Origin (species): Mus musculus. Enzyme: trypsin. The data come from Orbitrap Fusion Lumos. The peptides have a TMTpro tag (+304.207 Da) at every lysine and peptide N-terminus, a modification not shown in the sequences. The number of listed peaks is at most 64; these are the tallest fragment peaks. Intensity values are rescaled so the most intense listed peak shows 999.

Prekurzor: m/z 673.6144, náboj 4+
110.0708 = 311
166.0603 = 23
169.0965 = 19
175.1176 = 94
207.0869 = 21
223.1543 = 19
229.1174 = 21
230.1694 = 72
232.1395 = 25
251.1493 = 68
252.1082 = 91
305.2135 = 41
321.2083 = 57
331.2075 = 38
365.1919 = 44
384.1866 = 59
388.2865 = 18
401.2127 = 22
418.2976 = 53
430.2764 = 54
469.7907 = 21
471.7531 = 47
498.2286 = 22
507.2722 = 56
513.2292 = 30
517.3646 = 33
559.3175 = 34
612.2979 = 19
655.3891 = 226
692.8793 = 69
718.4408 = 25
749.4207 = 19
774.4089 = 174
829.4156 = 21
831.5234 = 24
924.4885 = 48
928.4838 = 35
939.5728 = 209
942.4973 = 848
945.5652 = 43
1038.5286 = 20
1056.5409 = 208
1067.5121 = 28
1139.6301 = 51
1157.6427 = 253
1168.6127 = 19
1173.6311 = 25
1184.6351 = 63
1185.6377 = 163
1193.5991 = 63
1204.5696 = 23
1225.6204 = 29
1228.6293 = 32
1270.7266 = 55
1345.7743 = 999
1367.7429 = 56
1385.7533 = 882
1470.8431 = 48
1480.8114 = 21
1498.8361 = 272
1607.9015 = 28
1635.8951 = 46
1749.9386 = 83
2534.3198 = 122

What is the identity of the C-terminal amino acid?
R, arginine.

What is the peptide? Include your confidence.
1. SDKW[Dioxidation]IDIHNPATNEVVGR	good

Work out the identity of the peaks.
110.0708 = imm. H; 169.0965 = internal PA; 175.1176 = y1; 223.1543 = internal IH-28; 229.1174 = internal ID; 232.1395 = y2; 251.1493 = internal IH; 252.1082 = internal HN; 305.2135 = cleaved tag; 331.2075 = y3; 365.1919 = internal IHN; 384.1866 = internal NPAT; 430.2764 = y4; 471.7531 = y9^2; 507.2722 = b2; 513.2292 = internal PATNE; 559.3175 = y5; 612.2979 = internal PATNEV; 774.4089 = y7; 924.4885 = y9-18; 939.5728 = b3; 942.4973 = y9; 1038.5286 = y10-18; 1056.5409 = y10; 1139.6301 = b4-18; 1157.6427 = b4; 1193.5991 = y11; 1270.7266 = b5; 1367.7429 = b6-18; 1385.7533 = b6; 1470.8431 = a7; 1498.8361 = b7; 1607.9015 = a8; 1635.8951 = b8; 1749.9386 = b9

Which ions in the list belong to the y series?
y1, y2, y3, y4, y5, y7, y9, y10 and y11.

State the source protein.
Methylmalonate-semialdehyde/malonate-semialdehyde dehydrogenase [acylating], mitochondrial (Aldh6a1, Q9EQ20), residues 53 to 70.

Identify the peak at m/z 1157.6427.
The m/z 1157.6427 peak is b4, meaning the first 4 residues (SDKW), charge 1+.

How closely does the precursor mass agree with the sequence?
Calculated m/z 673.6141 implies an error of +0.4 ppm.